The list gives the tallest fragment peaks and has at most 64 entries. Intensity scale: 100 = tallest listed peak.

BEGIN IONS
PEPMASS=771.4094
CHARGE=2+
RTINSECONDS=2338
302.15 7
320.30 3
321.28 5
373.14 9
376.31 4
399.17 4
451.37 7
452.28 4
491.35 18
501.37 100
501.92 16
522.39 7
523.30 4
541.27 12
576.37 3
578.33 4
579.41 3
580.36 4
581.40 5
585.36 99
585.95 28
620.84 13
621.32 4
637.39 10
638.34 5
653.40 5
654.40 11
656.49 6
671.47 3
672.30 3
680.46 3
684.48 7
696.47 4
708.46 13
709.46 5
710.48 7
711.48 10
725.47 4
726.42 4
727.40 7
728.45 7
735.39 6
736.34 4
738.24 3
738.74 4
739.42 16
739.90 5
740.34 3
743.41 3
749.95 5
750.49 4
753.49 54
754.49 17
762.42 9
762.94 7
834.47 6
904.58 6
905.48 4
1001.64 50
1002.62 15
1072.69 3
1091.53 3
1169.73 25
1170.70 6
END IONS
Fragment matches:
* 302.15 = b3
* 373.14 = b4
* 451.37 = y1
* 501.37 = y7(2+)
* 522.39 = y2
* 541.27 = b6
* 585.36 = y9(2+)
* 620.84 = y10(2+)
* 637.39 = y3
* 638.34 = b7
* 656.49 = y11(2+)
* 708.46 = y4
* 709.46 = y4 isotope
* 735.39 = b8
* 762.42 = precursor-H2O(2+)
* 834.47 = b9
* 904.58 = y6
* 905.48 = b10
* 1001.64 = y7
* 1002.62 = y7 isotope
* 1072.69 = y8
* 1091.53 = b12
* 1169.73 = y9
* 1170.70 = y9 isotope
Candidate sequences:
- DDAAPAPPVADAK(tmtpro) - 99%
Monoisotopic mass: 1540.8058 Da | Explained intensity: 58% | Backbone bonds with an ion: 11 of 12 | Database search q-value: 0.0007 | From protein: A-kinase anchor protein 1, mitochondrial (AKAP1, Q92667) | Protein positions: 282-294

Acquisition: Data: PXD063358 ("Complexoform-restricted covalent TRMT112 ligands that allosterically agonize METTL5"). The material is from Homo sapiens. Sample details: strain: Ramos; material: cells; extract: streptavidin enrichment of probe-labelled proteins (protein-directed ABPP); method: TMT multiplex, MS3, Orbitrap; multiplexed conditions: DMSO or competitors FWG-1A, FWG-1B, FWG-2A, FWG-2B (50 µM, 3 h) followed by alkyne probes FWG-3A, FWG-3B, FWG-4A, FWG-4B (10 µM, 1 h); fraction: 03. The proteins underwent trypsin digestion. Ions fragmented via CID. Fragment tolerance: 0.5 m/z.